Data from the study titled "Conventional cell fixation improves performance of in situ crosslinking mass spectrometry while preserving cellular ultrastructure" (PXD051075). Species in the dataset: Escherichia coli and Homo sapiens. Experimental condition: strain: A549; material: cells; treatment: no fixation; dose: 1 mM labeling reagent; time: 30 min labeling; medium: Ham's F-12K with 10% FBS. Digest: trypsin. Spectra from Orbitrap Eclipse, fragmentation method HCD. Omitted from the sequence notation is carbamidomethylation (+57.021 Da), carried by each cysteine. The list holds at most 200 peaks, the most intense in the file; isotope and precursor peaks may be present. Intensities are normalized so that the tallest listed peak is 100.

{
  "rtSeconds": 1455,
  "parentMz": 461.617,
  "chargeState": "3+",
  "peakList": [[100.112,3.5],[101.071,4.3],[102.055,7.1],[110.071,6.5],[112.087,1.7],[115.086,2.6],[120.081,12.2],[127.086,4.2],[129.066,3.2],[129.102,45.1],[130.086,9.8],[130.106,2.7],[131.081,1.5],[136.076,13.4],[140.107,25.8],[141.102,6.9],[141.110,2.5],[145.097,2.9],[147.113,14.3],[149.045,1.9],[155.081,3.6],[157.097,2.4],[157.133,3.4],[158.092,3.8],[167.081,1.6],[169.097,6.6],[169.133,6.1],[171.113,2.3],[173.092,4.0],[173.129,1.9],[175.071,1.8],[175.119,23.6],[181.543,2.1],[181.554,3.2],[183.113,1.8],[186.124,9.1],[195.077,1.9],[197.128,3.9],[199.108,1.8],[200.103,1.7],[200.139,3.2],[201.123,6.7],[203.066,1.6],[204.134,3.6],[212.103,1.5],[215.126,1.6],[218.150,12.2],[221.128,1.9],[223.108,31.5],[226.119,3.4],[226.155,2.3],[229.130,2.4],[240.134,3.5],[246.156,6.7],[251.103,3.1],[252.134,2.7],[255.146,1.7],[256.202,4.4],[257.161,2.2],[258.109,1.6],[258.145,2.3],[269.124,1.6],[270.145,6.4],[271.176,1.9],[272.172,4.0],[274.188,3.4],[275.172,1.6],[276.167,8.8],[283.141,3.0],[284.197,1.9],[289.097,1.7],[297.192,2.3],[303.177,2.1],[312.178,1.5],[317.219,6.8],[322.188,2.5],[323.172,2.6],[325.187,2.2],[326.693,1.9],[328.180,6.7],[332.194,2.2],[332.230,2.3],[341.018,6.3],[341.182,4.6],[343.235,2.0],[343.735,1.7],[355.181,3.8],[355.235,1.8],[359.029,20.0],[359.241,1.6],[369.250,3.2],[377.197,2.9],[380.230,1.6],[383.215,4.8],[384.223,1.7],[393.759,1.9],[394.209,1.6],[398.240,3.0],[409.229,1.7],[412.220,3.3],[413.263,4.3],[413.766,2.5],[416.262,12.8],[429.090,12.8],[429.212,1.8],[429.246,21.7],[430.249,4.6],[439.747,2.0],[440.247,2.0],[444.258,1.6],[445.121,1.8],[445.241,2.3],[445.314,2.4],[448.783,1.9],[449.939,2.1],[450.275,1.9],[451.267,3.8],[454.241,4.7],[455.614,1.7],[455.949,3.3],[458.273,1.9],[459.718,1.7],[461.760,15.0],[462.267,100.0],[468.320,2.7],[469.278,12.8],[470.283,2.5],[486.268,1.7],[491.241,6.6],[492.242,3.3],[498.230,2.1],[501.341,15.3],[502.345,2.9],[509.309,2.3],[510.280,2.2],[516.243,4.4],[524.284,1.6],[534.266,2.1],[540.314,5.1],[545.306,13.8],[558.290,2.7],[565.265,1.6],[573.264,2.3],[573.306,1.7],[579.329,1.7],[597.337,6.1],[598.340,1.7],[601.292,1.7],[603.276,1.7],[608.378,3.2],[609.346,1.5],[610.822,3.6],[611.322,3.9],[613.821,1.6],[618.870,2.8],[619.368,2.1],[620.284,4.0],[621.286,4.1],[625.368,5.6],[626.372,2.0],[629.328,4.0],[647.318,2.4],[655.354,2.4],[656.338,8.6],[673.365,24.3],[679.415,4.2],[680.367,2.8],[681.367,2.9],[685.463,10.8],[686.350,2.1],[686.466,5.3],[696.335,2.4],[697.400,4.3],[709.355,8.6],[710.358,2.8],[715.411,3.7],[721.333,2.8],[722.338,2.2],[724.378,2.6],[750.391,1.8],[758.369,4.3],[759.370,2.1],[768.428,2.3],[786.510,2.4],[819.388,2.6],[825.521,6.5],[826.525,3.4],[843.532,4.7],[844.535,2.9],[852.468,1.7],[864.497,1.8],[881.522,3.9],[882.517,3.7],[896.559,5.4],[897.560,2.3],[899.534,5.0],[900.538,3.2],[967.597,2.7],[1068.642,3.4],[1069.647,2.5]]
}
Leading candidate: KPATAAGTK(+56.03)K(+56.03)VAK
How sure: 0.90
Other contenders: none found
PTMs: propionylation on K9 and propionylation on K10; Molecular formula: C62H111N17O18; Calculated monoisotopic mass: 1381.8293 Da; Explained intensity: 26%; From protein: Histone H1.3 (H1-3, P16402); Species: Homo sapiens; Neutral mass: 1381.829 Da; Order taken from the database: K1-P2
Ions assigned: y1-18 129.102; y1-17 130.086; y1-18+i 130.106; y1 147.113; int. AAG 200.103; y2-18 200.139; y2-17 201.123; y2 218.150; b2 226.155; int. PAT-18 252.134; int. PAT 270.145; b3 297.192; y3 317.219; b8-17^2 341.182; y5^2 343.235; y5^2+i 343.735; int. K(+56.03)VA 355.235; b4-18 380.230; y6^2 393.759; b4 398.240; int. PATAA 412.220; y7-18^2 413.263; y7-18^2+i 413.766; y8-18^2 448.783; b5-18 451.267; parent-18^3 455.614; int. K(+56.03)K(+56.03)V 468.320; b5 469.278; b5+i 470.283; y4 501.341; y4+i 502.345; b6 540.314; b7-18 579.329; b7 597.337; b7+i 598.340; b12^2 618.870; b12^2+i 619.368; b8-18 680.367; y5 685.463; y5+i 686.466; y6 786.510; y7-18 825.521; y7-18+i 826.525; y7 843.532; y7+i 844.535; b9-18 864.497; y8-18 896.559; y8-18+i 897.560; y9-18 967.597; y10-18 1068.642; y10-18+i 1069.647